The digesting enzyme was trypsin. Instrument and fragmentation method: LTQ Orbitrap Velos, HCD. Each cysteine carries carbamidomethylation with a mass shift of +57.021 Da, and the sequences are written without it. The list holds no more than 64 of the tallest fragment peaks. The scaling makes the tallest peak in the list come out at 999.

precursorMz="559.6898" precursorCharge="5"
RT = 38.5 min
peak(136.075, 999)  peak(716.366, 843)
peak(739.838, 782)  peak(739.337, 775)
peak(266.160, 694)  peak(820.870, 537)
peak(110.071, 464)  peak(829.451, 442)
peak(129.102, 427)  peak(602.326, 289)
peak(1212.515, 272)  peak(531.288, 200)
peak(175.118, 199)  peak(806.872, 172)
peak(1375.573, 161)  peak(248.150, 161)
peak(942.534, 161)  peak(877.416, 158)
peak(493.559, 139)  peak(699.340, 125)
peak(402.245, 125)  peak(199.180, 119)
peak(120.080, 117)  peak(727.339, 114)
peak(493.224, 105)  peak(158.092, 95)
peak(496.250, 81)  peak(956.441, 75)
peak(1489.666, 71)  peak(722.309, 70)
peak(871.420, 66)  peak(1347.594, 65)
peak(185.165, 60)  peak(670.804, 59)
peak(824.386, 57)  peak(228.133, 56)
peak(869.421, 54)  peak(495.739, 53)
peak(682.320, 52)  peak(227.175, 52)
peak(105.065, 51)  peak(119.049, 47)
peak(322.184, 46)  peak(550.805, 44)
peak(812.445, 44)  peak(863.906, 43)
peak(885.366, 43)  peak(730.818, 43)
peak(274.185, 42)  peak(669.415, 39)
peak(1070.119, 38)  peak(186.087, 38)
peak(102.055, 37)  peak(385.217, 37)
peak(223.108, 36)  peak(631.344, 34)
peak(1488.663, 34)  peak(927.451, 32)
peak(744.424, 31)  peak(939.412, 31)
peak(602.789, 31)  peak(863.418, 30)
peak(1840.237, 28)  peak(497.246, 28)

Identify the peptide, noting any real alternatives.
HKPEYTPHVDTGDYIVIINAEQVR 0.98

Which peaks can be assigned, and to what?
imm E 102.055
imm H 110.071
imm Y 136.075
y1-NH3 158.092
y1 175.118
int(NA) 186.087
int(II-CO) 199.180
int(II) 227.175
int(IN) 228.133
b2-H2O 248.150
b2 266.160
y2 274.185
y3-NH3 385.217
y3 402.245
b13^3 493.224
b13^3+i 493.559
b8^2 495.739
y4 531.288
y5 602.326
b10^2 602.789
y6-NH3 699.340
y6 716.366
b13-NH3^2 730.818
b13^2 739.337
b13^2+i 739.838
b14^2 820.870
y7 829.451
b15^2 877.416
y8 942.534

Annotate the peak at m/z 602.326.
mz=602.326; ion=y5; description=the last 5 residues (AEQVR), charge 1+

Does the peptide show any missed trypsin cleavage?
Count: 0.